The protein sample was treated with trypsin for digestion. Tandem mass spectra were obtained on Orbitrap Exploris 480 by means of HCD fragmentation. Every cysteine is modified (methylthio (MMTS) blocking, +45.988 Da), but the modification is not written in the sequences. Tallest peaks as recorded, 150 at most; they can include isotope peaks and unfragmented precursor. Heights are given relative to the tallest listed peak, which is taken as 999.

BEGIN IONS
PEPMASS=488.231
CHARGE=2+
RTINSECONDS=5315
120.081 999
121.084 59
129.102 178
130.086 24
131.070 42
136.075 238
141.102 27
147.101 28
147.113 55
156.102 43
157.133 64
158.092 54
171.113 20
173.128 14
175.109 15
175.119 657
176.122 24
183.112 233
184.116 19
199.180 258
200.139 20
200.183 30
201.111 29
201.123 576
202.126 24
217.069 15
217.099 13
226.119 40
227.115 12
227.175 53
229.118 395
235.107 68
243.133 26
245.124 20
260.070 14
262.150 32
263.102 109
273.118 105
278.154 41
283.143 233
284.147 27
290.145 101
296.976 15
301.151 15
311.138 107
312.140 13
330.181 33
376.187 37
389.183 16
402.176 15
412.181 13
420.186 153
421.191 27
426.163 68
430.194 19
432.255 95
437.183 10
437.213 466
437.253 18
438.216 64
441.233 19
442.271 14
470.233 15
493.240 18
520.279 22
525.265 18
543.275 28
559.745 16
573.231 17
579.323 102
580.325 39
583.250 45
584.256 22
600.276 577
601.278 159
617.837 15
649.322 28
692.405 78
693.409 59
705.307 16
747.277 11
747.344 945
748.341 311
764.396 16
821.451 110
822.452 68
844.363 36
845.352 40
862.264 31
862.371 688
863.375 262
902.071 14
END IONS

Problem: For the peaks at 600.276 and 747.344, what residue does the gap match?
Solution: Measured gap 147.068 versus residue mass 147.068: a match to phenylalanine (F).

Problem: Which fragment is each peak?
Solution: 175.119 is y1 +R | 290.145 is y2 +D | 437.213 is y3 +F | 600.276 is y4 +Y | 747.344 is y5 +F | 862.371 is y6 +D | 229.118 is b2 +LD | 376.187 is b3 +F | 158.092 is y1-NH3 | 273.118 is y2-NH3 | 420.186 is y3-NH3 | 583.250 is y4-NH3 | 844.363 is y6-H2O | 845.352 is y6-NH3 | 201.123 is a2 | 235.107 is int DF-CO | 263.102 is int DF | 283.143 is int FY-CO | 311.138 is int FY | 426.163 is int DFY | 573.231 is int DFYF | 120.081 is immonium F | 136.075 is immonium Y | 121.084 is immonium F 13C | 176.122 is y1 13C | 202.126 is a2 13C | 284.147 is int FY-CO 13C | 312.140 is int FY 13C | 421.191 is y3-NH3 13C | 438.216 is y3 13C | 584.256 is y4-NH3 13C | 601.278 is y4 13C | 748.341 is y5 13C | 863.375 is y6 13C

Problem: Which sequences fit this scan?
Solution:
1. LDFYFDR: near certain, 99%
Probable co-eluting peptide: LIIGDKEIFGISR [z=3] - 227.175 is b2 | 262.150 is y2 | 432.255 is y4 | 579.323 is y5 | 692.405 is y6 | 821.451 is y7